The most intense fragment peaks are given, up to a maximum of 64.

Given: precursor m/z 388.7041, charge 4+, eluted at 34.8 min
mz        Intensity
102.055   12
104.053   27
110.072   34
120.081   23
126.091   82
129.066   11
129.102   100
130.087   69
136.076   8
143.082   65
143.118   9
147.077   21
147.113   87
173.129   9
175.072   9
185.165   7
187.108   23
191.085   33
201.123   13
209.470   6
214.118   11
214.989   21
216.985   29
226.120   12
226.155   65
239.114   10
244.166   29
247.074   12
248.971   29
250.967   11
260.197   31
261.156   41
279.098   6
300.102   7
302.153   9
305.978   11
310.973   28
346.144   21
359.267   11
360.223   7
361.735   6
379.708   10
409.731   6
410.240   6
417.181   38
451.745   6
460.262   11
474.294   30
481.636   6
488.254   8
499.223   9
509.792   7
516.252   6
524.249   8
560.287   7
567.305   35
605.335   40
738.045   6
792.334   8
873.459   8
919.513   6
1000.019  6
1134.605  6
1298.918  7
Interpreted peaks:
* 104.053 = Imm-M
* 110.072 = Imm-H
* 129.102 = y1-H2O
* 130.087 = y1-NH3
* 147.113 = y1
* 173.129 = a2
* 201.123 = b2
* 261.156 = y2
* 346.144 = internal MDV
* 360.223 = y3
* 409.731 = y7^2
* 451.745 = y8-NH3^2
* 460.262 = y8^2
* 509.792 = y9^2
* 567.305 = y10^2
* 919.513 = y8
Assignment: LSSMDVTHAHLVNK 99%
Calculated mass: 1550.7875 Da
Precursor mass error: -0.1 ppm
Share of listed intensity explained: 36%
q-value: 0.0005
Species: Homo sapiens

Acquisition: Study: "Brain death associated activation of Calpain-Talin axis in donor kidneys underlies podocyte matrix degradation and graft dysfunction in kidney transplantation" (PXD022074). The sample is from Homo sapiens. Peptides were produced with trypsin as the protease. The instrument was Q Exactive HF.